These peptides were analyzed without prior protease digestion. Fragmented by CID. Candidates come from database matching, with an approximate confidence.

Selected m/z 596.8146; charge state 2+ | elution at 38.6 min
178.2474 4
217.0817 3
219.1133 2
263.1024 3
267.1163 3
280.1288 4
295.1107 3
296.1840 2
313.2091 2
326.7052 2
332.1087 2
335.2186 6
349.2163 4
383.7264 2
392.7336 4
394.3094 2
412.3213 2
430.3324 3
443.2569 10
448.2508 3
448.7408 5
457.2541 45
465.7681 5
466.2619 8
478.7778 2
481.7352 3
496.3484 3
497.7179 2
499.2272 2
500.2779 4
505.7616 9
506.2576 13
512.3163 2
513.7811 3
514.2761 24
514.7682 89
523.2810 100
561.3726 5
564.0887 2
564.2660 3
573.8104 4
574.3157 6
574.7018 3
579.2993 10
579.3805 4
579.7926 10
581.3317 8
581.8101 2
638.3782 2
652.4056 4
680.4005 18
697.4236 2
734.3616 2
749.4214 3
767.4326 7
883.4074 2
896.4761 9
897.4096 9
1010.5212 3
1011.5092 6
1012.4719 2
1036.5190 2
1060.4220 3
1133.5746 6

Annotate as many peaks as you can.
y(2) (280.1288) | y(8) (1036.5190) | b(2) (313.2091) | b(5) (697.4236) | b(5)^2+ (349.2163) | b(6)^2+ (392.7336) | b(7)^2+ (457.2541) | b(8)^2+ (514.2761) | y(2)-NH3 (263.1024) | b(2)-NH3 (296.1840) | b(4)-NH3 (581.3317) | b(5)-NH3 (680.4005) | b(6)-NH3 (767.4326) | b(6)-H2O^2+ (383.7264) | b(7)-NH3 (896.4761) | b(7)-H2O^2+ (448.2508) | b(7)-NH3^2+ (448.7408) | b(8)-NH3 (1010.5212) | b(8)-NH3^2+ (505.7616)

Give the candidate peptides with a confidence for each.
RRVWVSENF 99%

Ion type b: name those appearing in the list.
b2, b5, b6, b7 and b8.

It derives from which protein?
Transformation/transcription domain-associated protein (TRRAP, Q9Y4A5), residues 1668 to 1676.

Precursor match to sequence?
The calculated m/z equals 596.8147; accordingly, the error equals -0.2 ppm.